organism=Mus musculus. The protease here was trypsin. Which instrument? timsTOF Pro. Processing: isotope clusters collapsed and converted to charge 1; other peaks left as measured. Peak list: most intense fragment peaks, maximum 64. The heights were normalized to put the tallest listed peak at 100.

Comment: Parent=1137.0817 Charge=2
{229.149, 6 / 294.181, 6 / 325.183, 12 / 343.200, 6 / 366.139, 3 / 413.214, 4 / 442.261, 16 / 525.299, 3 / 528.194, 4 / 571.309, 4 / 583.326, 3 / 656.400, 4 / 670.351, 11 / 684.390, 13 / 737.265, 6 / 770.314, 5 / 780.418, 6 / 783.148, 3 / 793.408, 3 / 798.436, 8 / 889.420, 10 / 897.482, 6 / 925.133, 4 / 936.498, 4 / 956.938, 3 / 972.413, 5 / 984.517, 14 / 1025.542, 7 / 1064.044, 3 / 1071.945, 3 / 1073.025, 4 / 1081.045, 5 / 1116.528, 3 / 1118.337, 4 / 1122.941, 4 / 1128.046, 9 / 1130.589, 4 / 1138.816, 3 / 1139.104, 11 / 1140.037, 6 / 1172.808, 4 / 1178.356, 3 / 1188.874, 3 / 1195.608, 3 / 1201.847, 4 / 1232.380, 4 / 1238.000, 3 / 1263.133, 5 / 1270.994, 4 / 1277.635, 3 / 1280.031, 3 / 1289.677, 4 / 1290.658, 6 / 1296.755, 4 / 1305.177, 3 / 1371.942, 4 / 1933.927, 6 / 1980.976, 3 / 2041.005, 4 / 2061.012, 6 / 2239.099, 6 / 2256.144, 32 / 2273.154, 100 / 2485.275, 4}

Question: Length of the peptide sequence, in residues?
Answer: Length: 19 residues.

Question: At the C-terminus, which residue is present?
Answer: Lysine, K.

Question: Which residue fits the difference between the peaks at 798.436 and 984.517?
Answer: It works out to 186.081, which fits tryptophan (W) (residue mass 186.079).

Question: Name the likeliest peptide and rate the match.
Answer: {"LTQVIENWTYQNLSFAAFK": "confident"}

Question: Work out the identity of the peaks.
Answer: y(2) = 294.181, b(3)-H2O = 325.183, b(3) = 343.200, b(4) = 442.261, y(5) = 583.326, a(6) = 656.400, y(6) = 670.351, b(6) = 684.390, b(7)-H2O = 780.418, b(7) = 798.436, y(8) = 897.482, b(8) = 984.517, y(9) = 1025.542, y(11) = 1289.677, y(17)-H2O = 2041.005, precursor = 2273.154

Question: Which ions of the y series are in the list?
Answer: y2, y5, y6, y8, y9 and y11.

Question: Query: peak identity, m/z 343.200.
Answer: Peak m/z 343.200 -> b(3): the first 3 residues (LTQ), charge 1+.

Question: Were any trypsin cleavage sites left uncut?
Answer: No missed sites.